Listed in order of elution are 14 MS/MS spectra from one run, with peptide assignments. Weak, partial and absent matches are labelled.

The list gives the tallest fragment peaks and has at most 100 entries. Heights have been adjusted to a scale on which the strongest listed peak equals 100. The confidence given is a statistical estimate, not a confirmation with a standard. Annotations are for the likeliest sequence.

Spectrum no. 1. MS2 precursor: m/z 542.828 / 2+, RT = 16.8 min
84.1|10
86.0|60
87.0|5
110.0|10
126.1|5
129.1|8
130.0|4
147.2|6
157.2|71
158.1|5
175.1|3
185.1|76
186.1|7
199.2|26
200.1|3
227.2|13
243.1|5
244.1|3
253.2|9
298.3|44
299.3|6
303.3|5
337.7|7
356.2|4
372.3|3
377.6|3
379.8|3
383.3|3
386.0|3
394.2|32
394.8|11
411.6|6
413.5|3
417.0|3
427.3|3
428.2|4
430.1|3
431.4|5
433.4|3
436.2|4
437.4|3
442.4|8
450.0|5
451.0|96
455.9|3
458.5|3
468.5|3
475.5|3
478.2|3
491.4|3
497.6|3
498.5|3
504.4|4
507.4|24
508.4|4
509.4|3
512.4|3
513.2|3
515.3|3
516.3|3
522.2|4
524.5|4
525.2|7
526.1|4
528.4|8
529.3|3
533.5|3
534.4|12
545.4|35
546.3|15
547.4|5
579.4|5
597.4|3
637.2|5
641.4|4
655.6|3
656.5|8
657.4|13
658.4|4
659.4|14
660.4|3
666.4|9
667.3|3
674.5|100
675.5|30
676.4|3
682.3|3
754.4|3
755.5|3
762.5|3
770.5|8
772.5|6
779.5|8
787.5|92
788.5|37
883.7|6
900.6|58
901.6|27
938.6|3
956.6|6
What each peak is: 86.0 (imm L/I) | 129.1 (y_1-H2O) | 147.2 (y_1) | 157.2 (a_2) | 185.1 (b_2) | 298.3 (b_3) | 303.3 (y_2) | 394.2 (y_6(2+)) | 431.4 (y_3) | 451.0 (y_7(2+)) | 507.4 (y_8(2+)) | 528.4 (y_4-NH3) | 529.3 (y_4-NH3 isotope) | 545.4 (y_4) | 546.3 (y_4 isotope) | 656.5 (y_5-H2O) | 657.4 (y_5-NH3) | 658.4 (y_5-NH3 isotope) | 674.5 (y_5) | 675.5 (y_5 isotope) | 770.5 (y_6-NH3) | 787.5 (y_6) | 788.5 (y_6 isotope) | 900.6 (y_7) | 901.6 (y_7 isotope) | 938.6 (b_8)
First choice: ALLIENQRK (99%)
Bonds covered: 8 of 8; Protein match: Toxofilin (toxofilin, Q9NG25)

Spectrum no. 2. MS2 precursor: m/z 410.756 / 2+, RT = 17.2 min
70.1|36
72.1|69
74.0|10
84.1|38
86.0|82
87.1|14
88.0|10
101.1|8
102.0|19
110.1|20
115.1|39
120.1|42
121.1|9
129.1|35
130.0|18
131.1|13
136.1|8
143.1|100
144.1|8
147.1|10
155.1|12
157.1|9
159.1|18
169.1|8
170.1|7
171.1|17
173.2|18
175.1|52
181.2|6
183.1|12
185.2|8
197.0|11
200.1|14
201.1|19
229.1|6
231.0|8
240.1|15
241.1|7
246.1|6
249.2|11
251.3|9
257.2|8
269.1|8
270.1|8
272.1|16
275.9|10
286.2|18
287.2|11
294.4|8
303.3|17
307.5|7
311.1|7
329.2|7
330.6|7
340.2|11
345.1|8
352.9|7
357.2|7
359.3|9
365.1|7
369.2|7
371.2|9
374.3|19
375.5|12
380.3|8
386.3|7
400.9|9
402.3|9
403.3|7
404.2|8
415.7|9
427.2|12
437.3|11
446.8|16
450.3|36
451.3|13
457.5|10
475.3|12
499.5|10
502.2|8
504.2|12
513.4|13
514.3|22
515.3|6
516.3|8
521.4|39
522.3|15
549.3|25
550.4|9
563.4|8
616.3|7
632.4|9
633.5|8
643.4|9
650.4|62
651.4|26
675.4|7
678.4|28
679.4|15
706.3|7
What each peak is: 72.1 (imm V) | 86.0 (imm L/I) | 120.1 (imm F) | 159.1 (b_2) | 175.1 (y_1) | 240.1 (b_3-H2O) | 303.3 (y_2) | 371.2 (b_4) | 450.3 (y_3) | 451.3 (y_3 isotope) | 563.4 (y_4)
First choice: ASVLFKR (85%); something unlisted (15%)
Bonds covered: 5 of 6; Protein match: protein disulfide-isomerase (TGME49_238040, S8GGD3)

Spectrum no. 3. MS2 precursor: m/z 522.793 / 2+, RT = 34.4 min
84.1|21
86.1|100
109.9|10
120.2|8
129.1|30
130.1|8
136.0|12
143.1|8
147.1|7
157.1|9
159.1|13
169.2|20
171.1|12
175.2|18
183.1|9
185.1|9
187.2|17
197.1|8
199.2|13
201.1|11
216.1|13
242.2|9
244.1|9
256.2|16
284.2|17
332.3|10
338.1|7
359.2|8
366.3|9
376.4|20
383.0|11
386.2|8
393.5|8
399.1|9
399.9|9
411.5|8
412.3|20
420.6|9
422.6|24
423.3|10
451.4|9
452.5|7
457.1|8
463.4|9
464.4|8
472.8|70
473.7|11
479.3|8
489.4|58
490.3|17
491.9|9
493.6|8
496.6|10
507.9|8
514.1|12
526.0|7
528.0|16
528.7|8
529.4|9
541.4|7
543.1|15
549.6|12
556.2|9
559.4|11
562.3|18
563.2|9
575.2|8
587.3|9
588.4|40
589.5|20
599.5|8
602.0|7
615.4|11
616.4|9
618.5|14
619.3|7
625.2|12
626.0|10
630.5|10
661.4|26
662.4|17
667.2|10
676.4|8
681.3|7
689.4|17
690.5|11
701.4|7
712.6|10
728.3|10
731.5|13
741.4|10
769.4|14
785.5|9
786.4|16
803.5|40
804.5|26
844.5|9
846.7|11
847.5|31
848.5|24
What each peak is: 86.1 (imm L/I) | 129.1 (b_2) | 175.2 (y_1) | 242.2 (b_3) | 244.1 (y_2-H2O) | 338.1 (b_4-H2O) | 359.2 (y_3-NH3) | 376.4 (y_3) | 489.4 (y_4) | 490.3 (y_4 isotope) | 514.1 (precursor-H2O(2+)) | 588.4 (y_5) | 589.5 (y_5 isotope) | 689.4 (y_6) | 785.5 (y_7-H2O) | 786.4 (y_7-NH3) | 803.5 (y_7) | 804.5 (y_7 isotope)
First choice: AGINTVLNSR (95%)
Bonds covered: 7 of 9; Protein match: DNA helicase (TGME49_243920, A0A125YSK8)

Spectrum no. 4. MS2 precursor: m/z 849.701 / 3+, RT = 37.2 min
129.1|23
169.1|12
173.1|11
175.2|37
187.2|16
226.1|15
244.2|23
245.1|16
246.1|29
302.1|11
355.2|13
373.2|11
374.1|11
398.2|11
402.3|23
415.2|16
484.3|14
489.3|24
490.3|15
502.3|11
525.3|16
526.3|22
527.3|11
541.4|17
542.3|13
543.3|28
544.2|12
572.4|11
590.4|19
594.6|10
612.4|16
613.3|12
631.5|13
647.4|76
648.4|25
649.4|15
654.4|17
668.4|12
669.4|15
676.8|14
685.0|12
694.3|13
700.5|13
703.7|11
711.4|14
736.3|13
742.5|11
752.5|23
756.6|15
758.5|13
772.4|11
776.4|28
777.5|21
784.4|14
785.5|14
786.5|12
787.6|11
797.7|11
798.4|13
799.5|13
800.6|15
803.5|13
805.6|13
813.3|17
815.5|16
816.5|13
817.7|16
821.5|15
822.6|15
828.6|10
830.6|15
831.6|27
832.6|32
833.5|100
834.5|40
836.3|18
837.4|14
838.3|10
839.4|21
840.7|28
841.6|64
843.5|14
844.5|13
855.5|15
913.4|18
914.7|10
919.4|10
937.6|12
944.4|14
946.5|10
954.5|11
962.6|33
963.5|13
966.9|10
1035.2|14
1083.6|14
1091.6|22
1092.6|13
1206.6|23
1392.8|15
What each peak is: nothing assigned
First choice: unassigned

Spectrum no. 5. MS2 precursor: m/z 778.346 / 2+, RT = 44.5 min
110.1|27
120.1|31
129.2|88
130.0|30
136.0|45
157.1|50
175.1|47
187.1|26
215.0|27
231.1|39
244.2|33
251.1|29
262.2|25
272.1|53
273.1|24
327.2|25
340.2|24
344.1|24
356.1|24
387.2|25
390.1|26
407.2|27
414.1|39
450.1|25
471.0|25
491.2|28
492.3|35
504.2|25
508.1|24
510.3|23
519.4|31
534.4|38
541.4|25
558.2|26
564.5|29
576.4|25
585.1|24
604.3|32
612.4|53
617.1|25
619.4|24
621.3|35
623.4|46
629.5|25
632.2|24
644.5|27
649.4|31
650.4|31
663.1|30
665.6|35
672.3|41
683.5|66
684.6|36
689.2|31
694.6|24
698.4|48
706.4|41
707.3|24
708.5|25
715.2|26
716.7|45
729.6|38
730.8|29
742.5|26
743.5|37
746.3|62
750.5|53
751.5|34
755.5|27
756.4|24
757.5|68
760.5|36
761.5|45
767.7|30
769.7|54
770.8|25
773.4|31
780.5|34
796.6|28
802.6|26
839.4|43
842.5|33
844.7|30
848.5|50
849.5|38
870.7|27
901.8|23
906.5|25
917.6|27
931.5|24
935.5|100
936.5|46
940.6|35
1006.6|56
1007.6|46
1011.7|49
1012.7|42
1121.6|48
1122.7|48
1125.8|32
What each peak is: 129.2 (a_2) | 136.0 (imm Y) | 157.1 (b_2) | 175.1 (y_1) | 244.2 (a_3) | 262.2 (y_2) | 272.1 (b_3) | 407.2 (a_4) | 504.2 (y_4 or y_10(2+)) | 619.4 (y_5) | 621.3 (b_6) | 706.4 (y_6) | 707.3 (y_6 isotope) | 708.5 (b_7) | 769.7 (precursor-H2O(2+)) | 848.5 (y_8) | 935.5 (y_9) | 936.5 (y_9 isotope) | 1006.6 (y_10) | 1007.6 (y_10 isotope) | 1121.6 (y_11)
First choice: GVDYDASAASDELSR (99%)
Bonds covered: 10 of 14; Protein match: Uncharacterized protein (TGME49_271470, S8EYL3)

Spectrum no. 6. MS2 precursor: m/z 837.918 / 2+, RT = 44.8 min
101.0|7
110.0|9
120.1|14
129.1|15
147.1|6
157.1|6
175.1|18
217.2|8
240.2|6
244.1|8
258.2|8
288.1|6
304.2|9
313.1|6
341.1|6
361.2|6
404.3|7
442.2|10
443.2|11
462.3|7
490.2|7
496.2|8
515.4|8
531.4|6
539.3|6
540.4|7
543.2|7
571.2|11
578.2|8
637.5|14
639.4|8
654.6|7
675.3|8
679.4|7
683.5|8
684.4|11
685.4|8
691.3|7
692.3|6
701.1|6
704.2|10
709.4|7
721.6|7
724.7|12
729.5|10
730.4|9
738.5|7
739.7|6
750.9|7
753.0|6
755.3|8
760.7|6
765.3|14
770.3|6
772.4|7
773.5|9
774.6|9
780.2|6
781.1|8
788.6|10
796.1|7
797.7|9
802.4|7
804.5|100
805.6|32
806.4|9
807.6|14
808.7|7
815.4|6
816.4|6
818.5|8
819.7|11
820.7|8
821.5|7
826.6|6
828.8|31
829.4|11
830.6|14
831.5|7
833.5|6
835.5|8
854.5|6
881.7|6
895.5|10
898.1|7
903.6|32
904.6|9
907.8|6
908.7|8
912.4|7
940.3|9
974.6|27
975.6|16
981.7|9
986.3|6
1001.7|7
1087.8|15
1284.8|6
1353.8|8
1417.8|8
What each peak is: 157.1 (y_1-H2O) | 175.1 (y_1) | 240.2 (b_2-H2O) | 258.2 (b_2) | 361.2 (y_3) | 442.2 (b_4-H2O) | 443.2 (b_4-NH3) | 531.4 (y_5-H2O) | 571.2 (b_5-NH3) | 683.5 (b_6-H2O) | 684.4 (b_6-NH3) | 755.3 (b_7-NH3) | 772.4 (b_7) | 804.5 (y_8) | 805.6 (y_8 isotope) | 828.8 (precursor-H2O(2+)) | 854.5 (b_8-NH3) | 903.6 (y_9) | 904.6 (y_9 isotope) | 974.6 (y_10) | 975.6 (y_10 isotope) | 1087.8 (y_11) | 1417.8 (y_14)
First choice: QESDQLAVPSATSVSR (98%)
Bonds covered: 7 of 15; Protein match: Proteophosphoglycan ppg4, related (TGME49_224540, S8F0G0)

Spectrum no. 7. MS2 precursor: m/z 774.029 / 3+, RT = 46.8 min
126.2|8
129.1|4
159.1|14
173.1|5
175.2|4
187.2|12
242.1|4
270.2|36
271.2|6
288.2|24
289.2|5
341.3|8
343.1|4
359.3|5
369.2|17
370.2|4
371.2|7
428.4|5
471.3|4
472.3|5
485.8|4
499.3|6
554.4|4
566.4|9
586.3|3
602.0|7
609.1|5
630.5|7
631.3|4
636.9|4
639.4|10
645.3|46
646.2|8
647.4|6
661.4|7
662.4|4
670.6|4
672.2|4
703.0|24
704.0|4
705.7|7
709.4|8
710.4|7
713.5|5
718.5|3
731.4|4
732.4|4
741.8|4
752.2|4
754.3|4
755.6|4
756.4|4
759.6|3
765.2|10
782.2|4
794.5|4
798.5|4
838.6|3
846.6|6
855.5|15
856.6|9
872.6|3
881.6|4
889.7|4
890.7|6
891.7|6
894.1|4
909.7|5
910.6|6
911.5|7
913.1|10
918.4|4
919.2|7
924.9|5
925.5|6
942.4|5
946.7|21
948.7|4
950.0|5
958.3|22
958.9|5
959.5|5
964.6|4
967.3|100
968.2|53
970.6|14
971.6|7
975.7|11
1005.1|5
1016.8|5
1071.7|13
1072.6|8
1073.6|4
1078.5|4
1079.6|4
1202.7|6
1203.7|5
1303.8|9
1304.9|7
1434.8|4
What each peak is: nothing assigned
First choice: unidentified

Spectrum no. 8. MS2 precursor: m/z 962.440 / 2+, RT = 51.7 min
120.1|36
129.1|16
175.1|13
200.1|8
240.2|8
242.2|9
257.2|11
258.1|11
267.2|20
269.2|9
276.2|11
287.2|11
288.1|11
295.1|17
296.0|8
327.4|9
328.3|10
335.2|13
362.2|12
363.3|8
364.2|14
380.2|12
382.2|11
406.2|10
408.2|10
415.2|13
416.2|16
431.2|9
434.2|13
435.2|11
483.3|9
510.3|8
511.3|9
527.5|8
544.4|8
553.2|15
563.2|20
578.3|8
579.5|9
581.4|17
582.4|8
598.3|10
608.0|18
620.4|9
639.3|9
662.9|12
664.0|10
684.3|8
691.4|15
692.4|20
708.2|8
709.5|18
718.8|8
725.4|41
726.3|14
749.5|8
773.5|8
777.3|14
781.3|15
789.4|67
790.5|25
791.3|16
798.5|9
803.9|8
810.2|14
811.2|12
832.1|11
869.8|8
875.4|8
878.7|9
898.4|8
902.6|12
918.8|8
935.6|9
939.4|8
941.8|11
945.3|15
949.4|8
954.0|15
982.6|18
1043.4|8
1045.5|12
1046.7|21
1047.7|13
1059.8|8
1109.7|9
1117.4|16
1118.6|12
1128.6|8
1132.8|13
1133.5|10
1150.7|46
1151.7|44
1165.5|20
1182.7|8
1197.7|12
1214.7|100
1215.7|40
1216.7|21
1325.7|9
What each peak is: nothing assigned
First choice: no peptide assigned

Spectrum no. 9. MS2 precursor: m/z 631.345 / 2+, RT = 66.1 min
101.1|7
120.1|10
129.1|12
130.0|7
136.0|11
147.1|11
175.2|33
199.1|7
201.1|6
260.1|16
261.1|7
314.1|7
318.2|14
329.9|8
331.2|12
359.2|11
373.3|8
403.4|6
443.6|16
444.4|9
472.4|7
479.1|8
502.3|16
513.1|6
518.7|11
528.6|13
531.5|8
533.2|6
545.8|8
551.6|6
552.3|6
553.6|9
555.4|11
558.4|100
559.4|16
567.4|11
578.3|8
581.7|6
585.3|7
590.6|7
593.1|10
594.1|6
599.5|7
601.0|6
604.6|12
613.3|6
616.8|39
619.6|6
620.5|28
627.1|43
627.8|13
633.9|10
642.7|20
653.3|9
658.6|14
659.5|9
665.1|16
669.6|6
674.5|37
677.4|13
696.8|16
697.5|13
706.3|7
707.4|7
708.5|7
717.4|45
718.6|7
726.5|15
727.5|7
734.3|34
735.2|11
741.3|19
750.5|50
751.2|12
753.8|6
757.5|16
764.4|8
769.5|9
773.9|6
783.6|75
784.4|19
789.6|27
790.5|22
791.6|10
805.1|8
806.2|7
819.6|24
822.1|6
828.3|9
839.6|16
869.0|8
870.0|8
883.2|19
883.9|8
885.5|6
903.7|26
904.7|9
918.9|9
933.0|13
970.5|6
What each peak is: 147.1 (y_1) | 260.1 (b_3) | 318.2 (y_3) | 331.2 (a_4) | 359.2 (b_4) | 472.4 (b_5) | 567.4 (b_6-H2O) | 585.3 (b_6) | 677.4 (y_6) | 903.7 (y_8) | 904.7 (y_8 isotope)
First choice: GSDVIIM[+15.9949]LVGNK (85%); something unlisted (15%)
Bonds covered: 6 of 11

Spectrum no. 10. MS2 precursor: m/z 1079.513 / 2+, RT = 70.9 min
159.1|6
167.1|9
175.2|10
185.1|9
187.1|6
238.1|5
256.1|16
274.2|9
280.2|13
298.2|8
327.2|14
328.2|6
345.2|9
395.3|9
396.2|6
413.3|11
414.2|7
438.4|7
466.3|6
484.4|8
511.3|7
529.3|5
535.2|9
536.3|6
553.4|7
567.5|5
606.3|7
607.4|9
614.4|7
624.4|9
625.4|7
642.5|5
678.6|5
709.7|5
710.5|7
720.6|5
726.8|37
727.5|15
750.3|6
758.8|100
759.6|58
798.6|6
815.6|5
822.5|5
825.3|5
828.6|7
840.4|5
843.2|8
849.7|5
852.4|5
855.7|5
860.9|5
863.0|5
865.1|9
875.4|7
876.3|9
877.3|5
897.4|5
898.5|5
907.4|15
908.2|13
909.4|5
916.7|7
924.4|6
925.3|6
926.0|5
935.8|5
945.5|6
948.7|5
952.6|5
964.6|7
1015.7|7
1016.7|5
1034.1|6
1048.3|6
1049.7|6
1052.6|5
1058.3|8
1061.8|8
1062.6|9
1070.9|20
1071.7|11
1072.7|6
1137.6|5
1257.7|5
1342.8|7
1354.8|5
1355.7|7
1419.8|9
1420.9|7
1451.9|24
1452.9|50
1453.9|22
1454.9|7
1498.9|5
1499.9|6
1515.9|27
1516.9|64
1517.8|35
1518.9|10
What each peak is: nothing assigned
First choice: no confident match

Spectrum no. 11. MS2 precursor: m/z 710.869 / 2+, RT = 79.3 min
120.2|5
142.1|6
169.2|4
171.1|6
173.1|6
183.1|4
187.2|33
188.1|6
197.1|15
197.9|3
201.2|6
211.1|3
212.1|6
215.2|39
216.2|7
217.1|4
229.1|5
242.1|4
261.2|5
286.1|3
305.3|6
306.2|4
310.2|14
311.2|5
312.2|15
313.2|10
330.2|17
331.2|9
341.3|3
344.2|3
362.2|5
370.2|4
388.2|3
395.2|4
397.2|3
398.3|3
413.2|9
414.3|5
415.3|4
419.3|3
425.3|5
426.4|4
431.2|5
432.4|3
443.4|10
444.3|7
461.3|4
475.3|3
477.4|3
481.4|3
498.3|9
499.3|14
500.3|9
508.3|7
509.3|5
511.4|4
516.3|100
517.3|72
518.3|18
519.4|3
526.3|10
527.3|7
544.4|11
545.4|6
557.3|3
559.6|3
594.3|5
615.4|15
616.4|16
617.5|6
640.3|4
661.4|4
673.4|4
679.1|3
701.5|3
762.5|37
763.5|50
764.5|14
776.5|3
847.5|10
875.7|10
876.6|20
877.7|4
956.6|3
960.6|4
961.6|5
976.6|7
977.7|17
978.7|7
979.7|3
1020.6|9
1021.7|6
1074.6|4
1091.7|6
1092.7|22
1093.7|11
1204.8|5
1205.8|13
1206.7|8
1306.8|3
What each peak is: nothing assigned
First choice: none found

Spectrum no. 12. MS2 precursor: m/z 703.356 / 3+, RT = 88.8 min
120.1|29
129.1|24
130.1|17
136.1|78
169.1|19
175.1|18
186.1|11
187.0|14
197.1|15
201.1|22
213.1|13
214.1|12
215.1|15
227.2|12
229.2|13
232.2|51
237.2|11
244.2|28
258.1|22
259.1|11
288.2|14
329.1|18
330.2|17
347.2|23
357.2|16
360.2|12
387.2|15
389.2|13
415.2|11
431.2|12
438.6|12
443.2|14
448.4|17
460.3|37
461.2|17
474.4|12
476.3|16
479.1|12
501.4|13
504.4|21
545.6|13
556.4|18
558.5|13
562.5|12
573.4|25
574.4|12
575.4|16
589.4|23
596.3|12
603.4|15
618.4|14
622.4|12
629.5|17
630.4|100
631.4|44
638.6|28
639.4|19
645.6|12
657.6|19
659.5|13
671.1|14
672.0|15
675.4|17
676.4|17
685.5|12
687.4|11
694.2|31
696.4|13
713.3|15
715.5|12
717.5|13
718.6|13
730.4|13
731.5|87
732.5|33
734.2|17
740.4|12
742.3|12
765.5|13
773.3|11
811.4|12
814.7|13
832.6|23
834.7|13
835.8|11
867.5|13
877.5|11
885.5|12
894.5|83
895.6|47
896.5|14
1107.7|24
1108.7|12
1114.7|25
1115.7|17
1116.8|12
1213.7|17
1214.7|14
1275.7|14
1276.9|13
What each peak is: nothing assigned
First choice: no peptide assigned

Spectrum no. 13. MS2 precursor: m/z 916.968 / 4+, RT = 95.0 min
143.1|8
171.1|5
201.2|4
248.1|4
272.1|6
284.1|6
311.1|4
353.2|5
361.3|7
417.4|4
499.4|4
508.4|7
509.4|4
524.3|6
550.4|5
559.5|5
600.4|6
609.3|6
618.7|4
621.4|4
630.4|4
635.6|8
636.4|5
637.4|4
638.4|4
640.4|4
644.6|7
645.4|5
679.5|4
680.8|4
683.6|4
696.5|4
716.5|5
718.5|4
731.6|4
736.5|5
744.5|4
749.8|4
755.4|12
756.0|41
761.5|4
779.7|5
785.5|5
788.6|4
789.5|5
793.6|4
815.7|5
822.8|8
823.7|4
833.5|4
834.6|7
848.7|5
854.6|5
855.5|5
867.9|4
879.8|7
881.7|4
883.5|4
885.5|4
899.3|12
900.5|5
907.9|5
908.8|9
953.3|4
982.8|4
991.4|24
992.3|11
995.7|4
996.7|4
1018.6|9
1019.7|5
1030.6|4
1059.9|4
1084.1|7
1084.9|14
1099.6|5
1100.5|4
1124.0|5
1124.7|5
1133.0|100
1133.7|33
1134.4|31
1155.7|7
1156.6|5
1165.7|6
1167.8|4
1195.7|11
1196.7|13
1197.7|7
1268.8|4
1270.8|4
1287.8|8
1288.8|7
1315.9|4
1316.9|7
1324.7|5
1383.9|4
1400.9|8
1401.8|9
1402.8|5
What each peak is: nothing assigned
First choice: no peptide assigned

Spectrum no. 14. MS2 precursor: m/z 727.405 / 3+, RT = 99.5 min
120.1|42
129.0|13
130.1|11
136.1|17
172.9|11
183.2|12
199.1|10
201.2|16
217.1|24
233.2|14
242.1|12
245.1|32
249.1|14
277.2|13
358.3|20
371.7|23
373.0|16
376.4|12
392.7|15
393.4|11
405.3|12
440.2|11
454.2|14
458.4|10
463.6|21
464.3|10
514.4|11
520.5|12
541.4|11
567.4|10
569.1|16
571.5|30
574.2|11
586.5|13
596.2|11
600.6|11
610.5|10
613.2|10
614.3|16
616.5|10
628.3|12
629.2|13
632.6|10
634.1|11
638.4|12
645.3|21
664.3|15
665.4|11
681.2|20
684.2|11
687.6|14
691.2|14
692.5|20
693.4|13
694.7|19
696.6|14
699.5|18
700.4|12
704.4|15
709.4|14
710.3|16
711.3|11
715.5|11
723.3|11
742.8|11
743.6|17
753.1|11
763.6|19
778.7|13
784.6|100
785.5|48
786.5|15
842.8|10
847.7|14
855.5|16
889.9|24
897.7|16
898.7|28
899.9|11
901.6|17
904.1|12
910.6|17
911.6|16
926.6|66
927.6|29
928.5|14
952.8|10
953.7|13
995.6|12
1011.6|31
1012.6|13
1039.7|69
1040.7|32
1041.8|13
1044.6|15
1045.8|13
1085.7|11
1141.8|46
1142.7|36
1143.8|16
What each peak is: 120.1 (imm F) | 520.5 (b_9(2+)) | 541.4 (y_5-H2O) | 569.1 (b_10(2+)) | 571.5 (y_11(2+)) | 616.5 (y_6) | 628.3 (b_5-NH3 or y_12(2+)) | 645.3 (b_5) | 687.6 (y_7) | 784.6 (y_8) | 785.5 (y_8 isotope) | 855.5 (b_7) | 897.7 (y_9) | 926.6 (b_8) | 927.6 (b_8 isotope) | 1011.6 (a_9) | 1039.7 (b_9) | 1040.7 (b_9 isotope) | 1044.6 (y_10) | 1141.8 (y_11) | 1142.7 (y_11 isotope)
First choice: TREEEPLALPFLPAGLDALK (98%)
Bonds covered: 9 of 19; Protein match: CorA family Mg2+ transporter protein (TGME49_235402, S8G532)

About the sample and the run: The sample derives from Toxoplasma gondii. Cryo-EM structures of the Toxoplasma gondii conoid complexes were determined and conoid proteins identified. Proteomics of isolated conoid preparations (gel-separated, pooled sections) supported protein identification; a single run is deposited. Digestion of the proteins employed trypsin. Acquisition was done on Orbitrap Eclipse. Fragment tolerance: 0.5 m/z.